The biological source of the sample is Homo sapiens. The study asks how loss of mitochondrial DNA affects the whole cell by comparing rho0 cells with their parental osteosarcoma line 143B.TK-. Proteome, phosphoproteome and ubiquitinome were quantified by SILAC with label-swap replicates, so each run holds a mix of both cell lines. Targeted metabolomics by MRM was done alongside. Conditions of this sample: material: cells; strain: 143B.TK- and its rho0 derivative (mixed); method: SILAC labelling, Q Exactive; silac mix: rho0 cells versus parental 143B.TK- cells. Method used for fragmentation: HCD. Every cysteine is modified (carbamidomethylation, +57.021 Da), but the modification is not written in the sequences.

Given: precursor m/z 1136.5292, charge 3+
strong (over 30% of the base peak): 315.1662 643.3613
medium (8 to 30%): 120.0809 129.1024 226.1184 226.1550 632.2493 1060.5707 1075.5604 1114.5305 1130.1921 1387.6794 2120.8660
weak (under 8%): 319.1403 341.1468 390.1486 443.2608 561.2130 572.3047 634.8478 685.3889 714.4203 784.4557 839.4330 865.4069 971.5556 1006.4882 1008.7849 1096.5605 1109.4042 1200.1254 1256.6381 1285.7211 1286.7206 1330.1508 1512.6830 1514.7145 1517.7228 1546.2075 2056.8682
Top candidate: Q[Deamidated]MFGNADMNTFPTFKFEDPKFEVIEKPQA (confidence 40%); else QMFGNADMNTFPTFKFEDPKFEVIEKPQA selected as M+1 (confidence 25%); else QMFGN[Deamidated]ADMNTFPTFKFEDPKFEVIEKPQA (confidence 20%)
From protein: ATP synthase peripheral stalk subunit F6, mitochondrial (ATP5PF, P18859)
Position in protein: 80-108
Measured neutral mass: 3406.566 Da
Peak identities (first sequence): {"315.1662": "y3+", "443.2608": "y4+", "572.3047": "y5+", "685.3889": "y6+", "784.4557": "y7+", "1060.5707": "y9+", "1285.7211": "y11+", "643.3613": "y11++", "1075.5604": "y18++", "1256.6381": "y21++", "634.8478": "y11-NH3++", "390.1486": "b3-H2O+", "561.2130": "b5-H2O+", "632.2493": "b6-H2O+", "226.1184": "PQ internal", "226.1550": "PK internal", "319.1403": "FGN internal", "714.4203": "PKFEVI internal", "120.0809": "imm(F)", "1286.7206": "y11+ M+1"}